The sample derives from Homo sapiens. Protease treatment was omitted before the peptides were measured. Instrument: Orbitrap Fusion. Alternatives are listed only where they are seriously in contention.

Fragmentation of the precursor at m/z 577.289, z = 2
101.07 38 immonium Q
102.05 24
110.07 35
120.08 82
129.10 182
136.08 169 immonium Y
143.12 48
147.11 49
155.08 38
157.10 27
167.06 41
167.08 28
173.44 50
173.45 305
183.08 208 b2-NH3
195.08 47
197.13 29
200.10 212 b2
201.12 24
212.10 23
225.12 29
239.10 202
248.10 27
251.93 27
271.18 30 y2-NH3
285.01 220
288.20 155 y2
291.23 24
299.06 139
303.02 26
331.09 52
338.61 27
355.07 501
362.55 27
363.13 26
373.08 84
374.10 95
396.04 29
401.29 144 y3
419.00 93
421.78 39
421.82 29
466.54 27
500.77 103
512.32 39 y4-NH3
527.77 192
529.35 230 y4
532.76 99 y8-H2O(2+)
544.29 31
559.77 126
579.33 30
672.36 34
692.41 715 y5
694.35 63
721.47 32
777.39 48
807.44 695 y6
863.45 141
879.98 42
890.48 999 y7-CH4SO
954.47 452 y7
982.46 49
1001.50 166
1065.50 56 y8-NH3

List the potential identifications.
{"AQM(+15.99)DYQLRL": "confident, 99%"}